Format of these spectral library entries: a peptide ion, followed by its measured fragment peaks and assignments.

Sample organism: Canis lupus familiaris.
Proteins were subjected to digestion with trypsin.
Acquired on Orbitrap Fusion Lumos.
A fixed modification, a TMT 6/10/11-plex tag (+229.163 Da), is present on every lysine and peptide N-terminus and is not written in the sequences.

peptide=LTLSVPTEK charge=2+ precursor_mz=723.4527
173.149 6
175.118 4
176.160 4
230.170 75 intact tag
248.181 3
284.159 3 internal SVP
315.259 25 a1
343.254 30 b1
376.275 29 y1
392.702 6
400.276 4
416.307 4 a2
444.302 30 b2
473.330 4
505.319 9 y2
529.390 4 a3
548.302 4
557.386 23 b3
603.403 5
606.366 6 y3
616.425 8 a4
626.409 20 b4-18
631.374 7
644.418 54 b4
685.413 5 y4-18
701.441 5
703.419 100 y4
714.445 8 precursor-18^2
715.490 13 a5
725.475 18 b5-18
743.487 27 b5
802.490 10 y5
889.520 18 y6
1002.602 9 y7
1070.632 4 b8
1103.651 14 y8
1216.726 6
1288.771 8
1290.785 10
1291.555 4
ID confidence: 99%